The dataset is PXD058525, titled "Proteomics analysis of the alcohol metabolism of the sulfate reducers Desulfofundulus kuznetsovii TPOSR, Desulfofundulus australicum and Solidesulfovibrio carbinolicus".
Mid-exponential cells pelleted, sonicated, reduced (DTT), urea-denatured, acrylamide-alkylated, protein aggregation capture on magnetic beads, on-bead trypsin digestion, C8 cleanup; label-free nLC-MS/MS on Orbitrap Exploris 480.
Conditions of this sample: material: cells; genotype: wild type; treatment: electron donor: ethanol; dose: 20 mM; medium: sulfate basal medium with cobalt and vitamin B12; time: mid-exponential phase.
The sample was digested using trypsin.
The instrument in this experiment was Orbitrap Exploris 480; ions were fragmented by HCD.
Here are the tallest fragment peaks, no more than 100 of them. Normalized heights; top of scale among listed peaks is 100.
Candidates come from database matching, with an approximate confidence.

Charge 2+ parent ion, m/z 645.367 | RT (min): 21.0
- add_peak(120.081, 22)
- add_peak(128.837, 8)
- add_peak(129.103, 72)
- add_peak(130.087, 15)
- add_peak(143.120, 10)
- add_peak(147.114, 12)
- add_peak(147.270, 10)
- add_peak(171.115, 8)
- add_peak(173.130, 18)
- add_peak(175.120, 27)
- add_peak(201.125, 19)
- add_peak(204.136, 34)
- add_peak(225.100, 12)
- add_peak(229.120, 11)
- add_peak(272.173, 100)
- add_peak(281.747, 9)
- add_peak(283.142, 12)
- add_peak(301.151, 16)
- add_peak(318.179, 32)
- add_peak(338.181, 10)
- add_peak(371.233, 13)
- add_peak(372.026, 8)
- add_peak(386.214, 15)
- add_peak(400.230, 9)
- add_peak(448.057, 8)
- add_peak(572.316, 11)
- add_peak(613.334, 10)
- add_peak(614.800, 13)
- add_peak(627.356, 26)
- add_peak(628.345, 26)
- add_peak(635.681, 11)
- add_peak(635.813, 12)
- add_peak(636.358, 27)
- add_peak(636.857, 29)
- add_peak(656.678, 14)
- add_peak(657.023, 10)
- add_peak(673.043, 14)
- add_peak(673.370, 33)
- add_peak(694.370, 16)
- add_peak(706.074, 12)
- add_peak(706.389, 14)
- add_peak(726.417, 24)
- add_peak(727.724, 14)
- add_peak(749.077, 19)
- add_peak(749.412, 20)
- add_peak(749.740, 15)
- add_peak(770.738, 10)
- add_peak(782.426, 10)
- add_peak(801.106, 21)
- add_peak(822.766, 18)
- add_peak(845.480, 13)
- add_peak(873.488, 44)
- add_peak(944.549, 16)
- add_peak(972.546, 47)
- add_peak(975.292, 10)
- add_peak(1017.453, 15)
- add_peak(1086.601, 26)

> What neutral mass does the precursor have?
The m/z less the proton mass (1.00728), all multiplied by 2, is 1288.719 Da.

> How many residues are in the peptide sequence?
Residues: 11.

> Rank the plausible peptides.
ERVEVIFVNGK
ID confidence: probable, 95%
Close rivals: none

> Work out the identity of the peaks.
[(120.081, "imm(F)"), (129.103, "y1-H2O"), (130.087, "y1-NH3"), (147.114, "y1"), (204.136, "y2"), (301.151, "y3-NH3"), (318.179, "y3"), (572.316, "b10^2+"), (613.334, "b5"), (636.358, "precursor-H2O^2+"), (636.857, "precursor-NH3^2+"), (726.417, "b6"), (873.488, "b7"), (1086.601, "b9")]

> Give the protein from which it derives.
Thiamine S protein (C3Y92_00785, A0A4P6HFC4, Solidesulfovibrio carbinolicus), residues 48 to 58.

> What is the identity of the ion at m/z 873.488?
The peak at m/z 873.488 is assigned to b7, which represents the first 7 residues (ERVEVIF), charge 1+.

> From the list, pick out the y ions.
y1, y2 and y3.

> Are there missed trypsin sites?
Cleavage did not occur after R2; the total is 1.